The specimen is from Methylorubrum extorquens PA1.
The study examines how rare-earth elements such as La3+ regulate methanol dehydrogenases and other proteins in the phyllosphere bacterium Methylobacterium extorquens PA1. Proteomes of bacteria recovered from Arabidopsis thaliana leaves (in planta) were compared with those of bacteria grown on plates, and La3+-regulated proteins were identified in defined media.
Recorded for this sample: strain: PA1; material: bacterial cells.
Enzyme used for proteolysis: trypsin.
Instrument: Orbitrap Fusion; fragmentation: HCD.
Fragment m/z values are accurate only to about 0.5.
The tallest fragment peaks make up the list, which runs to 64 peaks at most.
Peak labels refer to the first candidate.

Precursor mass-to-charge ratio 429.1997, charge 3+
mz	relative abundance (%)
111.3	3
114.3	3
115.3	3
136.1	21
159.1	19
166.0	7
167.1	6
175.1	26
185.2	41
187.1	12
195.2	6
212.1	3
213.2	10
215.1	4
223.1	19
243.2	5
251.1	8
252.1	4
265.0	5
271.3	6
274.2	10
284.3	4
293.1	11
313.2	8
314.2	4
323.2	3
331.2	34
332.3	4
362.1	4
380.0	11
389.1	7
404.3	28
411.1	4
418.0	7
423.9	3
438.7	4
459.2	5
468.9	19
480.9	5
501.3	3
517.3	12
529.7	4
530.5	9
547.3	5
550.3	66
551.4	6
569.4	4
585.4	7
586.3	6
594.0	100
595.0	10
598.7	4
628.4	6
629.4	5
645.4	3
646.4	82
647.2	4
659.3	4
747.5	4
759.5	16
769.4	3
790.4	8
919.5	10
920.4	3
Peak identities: 175.1 [y1 +R] | 331.2 [y2 +R] | 274.2 [y4²⁺ +TD] | 404.3 [y6²⁺ +ME] | 468.9 [y7²⁺ +E] | 550.3 [y8²⁺ +Y] | 594.0 [y9²⁺ +S] | 187.1 [b2 +VS] | 919.5 [y7-NH3] | 159.1 [a2] | 136.1 [immonium Y] | 920.4 [y7-NH3 isotope]
Match: VSYEMETDRR [0.99]
Calculated mass: 1284.5769 Da
Mass error: +0.3 ppm
From protein: Cold-shock protein (cspE, A0A1S1P5F5)
Location: 48-57
Species: Methylorubrum extorquens
Order not fixed by the main ion series: M5-E6, T7-D8